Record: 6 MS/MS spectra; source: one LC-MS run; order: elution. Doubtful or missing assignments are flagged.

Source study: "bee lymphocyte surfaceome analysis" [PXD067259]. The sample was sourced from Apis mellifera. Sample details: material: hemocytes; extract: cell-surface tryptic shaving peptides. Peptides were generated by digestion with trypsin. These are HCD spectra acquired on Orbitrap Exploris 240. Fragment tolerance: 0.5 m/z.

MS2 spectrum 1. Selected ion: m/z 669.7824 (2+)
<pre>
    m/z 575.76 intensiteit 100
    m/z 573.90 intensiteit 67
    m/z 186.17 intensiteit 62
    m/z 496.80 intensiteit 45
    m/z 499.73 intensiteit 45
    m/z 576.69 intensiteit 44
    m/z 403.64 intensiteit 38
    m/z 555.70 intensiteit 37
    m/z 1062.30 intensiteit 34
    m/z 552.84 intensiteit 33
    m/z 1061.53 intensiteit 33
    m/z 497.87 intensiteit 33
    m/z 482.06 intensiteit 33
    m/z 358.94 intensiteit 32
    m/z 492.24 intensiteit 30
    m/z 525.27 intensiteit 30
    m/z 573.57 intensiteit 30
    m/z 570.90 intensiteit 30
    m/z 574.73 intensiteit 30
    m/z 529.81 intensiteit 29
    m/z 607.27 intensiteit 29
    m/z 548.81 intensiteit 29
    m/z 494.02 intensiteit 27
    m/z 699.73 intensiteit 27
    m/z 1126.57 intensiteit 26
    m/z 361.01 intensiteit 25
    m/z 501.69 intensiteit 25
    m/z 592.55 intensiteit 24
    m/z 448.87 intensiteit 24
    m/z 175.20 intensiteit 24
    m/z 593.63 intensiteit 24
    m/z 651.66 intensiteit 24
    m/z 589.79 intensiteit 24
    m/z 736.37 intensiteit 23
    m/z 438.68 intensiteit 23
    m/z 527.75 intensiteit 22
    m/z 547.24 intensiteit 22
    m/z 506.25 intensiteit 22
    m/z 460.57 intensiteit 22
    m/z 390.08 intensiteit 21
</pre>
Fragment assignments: 175.20 is y1, 186.17 is a2, 506.25 is y4, 607.27 is y5
Top hit: NVNEM[Oxidation]QTSEDR
Confidence in the match: very low
Precursor neutral mass: 1337.550 Da

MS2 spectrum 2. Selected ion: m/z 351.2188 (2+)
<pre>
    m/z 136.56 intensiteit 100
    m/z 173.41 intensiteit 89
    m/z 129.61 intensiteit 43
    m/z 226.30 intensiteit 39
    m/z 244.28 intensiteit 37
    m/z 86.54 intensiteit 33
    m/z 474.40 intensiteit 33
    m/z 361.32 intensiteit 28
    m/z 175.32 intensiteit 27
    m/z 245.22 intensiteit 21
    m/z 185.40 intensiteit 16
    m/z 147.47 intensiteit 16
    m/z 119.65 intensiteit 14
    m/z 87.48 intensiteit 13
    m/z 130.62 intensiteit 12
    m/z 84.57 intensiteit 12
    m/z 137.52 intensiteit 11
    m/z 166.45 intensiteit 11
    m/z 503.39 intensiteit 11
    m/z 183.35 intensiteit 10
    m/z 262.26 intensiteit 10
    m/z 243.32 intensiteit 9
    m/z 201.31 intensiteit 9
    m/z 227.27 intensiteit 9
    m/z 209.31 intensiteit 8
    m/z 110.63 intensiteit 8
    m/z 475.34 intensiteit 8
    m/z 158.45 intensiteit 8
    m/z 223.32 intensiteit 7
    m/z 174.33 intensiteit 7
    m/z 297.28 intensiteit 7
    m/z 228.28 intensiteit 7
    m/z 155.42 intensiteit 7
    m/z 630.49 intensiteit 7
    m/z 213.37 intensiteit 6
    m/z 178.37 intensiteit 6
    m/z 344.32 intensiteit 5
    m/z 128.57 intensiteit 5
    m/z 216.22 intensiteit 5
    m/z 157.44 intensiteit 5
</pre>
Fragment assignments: 175.32 is y1, 262.26 is y2, 344.32 is y3-NH3, 361.32 is y3, 474.40 is y4, 475.34 is y4 M+1, 630.49 is y6
Top hit: AGVIVSR
Confidence in the match: high
Calculated monoisotopic mass: 700.4232 Da; Explained intensity: 16%; Precursor neutral mass: 700.423 Da; Residues the ladder does not order: G2-V3

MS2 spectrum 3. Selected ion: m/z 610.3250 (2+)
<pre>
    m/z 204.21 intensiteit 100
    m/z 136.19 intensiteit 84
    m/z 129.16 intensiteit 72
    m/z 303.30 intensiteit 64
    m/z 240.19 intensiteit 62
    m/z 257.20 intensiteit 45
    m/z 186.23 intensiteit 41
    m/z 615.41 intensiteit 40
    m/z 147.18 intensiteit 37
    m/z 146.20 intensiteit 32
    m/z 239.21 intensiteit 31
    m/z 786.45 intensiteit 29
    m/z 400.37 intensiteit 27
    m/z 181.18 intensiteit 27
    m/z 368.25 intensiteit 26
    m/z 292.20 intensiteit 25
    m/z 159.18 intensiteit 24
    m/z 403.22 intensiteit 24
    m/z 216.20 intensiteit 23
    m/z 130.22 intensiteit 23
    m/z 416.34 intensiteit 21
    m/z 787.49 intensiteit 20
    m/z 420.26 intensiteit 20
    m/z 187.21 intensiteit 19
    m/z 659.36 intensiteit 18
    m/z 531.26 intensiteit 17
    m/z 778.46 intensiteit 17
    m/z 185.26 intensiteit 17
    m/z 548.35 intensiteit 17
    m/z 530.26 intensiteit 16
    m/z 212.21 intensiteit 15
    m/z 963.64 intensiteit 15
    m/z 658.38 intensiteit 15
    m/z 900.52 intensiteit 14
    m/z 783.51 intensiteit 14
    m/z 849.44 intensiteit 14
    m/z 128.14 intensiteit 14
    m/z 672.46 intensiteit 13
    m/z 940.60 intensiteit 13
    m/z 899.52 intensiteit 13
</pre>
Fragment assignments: 136.19 is immonium Y, 239.21 is b2-H2O, 240.19 is b2-NH3, 257.20 is b2, 368.25 is b3-NH3, 530.26 is b4-H2O, 531.26 is b4-NH3, 548.35 is b4, 672.46 is y6, 899.52 is b8-NH3, 963.64 is y8
Top hit: QQKYLSAPER
Confidence in the match: low
Close rivals: MTSLDLRQQK [very low]
Different peptides fit this precursor.
Precursor neutral mass: 1218.635 Da

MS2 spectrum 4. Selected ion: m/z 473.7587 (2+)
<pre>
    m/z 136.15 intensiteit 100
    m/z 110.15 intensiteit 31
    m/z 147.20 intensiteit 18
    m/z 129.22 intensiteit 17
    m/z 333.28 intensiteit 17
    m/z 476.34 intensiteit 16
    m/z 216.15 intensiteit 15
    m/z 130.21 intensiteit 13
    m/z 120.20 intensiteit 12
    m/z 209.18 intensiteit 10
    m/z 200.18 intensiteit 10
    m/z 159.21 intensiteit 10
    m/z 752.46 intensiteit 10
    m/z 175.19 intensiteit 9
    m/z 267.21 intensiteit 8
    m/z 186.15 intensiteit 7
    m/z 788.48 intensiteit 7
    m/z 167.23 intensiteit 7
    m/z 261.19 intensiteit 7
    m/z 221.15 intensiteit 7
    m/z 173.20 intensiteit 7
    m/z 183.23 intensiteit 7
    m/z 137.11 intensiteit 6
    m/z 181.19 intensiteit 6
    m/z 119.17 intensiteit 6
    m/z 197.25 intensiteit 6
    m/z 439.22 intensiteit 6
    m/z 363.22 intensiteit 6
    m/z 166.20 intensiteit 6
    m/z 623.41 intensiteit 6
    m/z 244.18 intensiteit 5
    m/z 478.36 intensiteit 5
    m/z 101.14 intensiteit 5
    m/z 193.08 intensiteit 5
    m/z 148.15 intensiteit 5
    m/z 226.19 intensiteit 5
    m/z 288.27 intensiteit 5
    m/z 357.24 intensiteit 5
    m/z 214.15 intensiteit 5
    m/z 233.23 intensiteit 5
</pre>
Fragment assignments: none
Top hit: unknown
Precursor neutral mass: 945.503 Da

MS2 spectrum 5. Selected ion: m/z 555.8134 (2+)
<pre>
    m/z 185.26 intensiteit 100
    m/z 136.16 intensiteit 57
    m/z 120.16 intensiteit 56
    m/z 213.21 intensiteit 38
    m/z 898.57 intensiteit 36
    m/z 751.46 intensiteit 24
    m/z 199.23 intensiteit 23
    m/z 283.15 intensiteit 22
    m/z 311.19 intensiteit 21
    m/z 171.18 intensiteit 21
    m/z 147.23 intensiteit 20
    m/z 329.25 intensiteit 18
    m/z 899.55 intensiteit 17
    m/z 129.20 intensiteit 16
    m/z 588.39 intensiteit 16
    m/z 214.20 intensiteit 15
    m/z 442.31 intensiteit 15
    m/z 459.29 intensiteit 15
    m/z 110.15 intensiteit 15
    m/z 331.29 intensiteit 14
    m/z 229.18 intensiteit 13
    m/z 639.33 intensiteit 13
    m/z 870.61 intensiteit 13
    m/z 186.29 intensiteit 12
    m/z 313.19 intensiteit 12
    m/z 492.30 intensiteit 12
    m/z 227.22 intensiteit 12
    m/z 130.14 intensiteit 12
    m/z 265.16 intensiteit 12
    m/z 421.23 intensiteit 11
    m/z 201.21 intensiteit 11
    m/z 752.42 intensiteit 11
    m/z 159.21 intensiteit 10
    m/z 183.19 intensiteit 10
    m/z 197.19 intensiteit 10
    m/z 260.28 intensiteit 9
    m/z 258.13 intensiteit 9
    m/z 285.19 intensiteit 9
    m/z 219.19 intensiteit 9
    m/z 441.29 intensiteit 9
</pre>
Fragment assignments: none
Top hit: no confident match
Precursor neutral mass: 1109.612 Da

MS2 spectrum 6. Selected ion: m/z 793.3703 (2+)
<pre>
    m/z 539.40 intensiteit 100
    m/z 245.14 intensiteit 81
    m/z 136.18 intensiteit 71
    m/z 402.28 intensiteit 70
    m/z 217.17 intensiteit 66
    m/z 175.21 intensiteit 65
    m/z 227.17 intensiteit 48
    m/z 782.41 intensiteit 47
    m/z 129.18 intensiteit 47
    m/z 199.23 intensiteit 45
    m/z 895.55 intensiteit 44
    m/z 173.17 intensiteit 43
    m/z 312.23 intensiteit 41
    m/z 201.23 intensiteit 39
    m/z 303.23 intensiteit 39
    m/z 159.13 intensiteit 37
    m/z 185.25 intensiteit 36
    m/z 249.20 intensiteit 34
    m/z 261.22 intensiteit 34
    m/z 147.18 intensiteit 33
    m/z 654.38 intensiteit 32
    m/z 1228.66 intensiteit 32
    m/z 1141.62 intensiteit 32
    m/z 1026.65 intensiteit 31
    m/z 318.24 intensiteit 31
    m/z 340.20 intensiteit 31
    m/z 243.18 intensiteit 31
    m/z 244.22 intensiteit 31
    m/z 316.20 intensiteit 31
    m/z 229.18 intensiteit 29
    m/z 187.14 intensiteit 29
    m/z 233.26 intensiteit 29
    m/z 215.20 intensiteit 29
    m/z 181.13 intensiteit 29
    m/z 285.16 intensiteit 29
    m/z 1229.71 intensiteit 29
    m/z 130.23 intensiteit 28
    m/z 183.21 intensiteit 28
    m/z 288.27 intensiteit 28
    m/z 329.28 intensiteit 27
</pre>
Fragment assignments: 175.21 is y1, 217.17 is a2, 227.17 is b2-H2O, 245.14 is b2, 285.16 is y2-H2O, 303.23 is y2, 340.20 is b3-H2O, 402.28 is y3, 539.40 is y4, 654.38 is y5, 782.41 is y6, 895.55 is y7, 1026.65 is y8, 1141.62 is y9, 1228.66 is y10, 1229.71 is y10 M+1
Top hit: EDLSDMLQDHVQR
Confidence in the match: very high
Calculated monoisotopic mass: 1584.7202 Da; Explained intensity: 48%; Precursor neutral mass: 1584.726 Da; Residues the ladder does not order: E1-D2